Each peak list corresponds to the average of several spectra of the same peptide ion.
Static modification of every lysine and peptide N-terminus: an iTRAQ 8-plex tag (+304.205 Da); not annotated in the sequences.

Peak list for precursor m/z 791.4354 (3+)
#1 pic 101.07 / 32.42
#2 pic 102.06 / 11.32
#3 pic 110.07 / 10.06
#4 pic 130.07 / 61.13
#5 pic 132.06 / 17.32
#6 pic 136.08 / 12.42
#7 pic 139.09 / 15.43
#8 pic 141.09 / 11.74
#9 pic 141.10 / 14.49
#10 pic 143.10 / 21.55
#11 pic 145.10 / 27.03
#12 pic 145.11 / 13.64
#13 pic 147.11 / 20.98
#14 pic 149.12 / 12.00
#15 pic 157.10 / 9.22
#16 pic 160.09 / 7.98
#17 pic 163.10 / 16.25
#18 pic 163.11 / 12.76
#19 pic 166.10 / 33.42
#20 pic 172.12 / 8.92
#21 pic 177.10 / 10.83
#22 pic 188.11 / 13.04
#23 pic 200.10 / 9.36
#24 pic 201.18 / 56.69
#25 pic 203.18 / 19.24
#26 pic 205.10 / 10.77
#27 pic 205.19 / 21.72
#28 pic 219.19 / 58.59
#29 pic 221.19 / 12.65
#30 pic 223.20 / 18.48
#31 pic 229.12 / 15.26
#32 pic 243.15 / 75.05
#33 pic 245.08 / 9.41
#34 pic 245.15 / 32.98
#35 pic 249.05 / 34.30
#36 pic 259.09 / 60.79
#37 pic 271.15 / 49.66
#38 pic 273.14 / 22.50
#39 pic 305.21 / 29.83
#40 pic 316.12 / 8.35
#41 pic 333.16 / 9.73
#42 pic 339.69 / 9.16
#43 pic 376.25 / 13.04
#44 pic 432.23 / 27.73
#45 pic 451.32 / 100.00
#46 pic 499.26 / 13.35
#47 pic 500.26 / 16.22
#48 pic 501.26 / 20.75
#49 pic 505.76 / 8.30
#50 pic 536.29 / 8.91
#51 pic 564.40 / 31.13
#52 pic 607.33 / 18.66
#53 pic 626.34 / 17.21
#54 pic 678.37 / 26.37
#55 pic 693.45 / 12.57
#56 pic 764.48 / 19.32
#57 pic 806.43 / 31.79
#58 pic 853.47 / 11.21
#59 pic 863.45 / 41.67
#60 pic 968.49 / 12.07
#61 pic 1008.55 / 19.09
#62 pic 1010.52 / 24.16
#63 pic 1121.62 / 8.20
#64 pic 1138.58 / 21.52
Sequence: SGSAAQGFQLLDEAELK
Posterior probability: 99%
Lower-ranked matches: none
Mods: only the fixed ones | Elemental formula: C90[13C]14H170N26[15N]2O34 | Theoretical neutral mass: 2371.2845 Da | Share of listed intensity explained: 31% | Protein match: Recombination-associated protein RdgC (rdgC, P36767)
Peak identities: 101.07 (Q immonium), 102.06 (E immonium), 305.21 (tag ion), 316.12 (int(DEA)), 333.16 (int(QGF)), 451.32 (y1), 536.29 (b3), 564.40 (y2), 607.33 (b4), 678.37 (b5), 693.45 (y3), 764.48 (y4), 806.43 (b6), 863.45 (b7), 1008.55 (y6), 1010.52 (b8), 1121.62 (y7), 1138.58 (b9)

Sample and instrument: This sample is of Escherichia coli origin. Fragmentation method: HCD.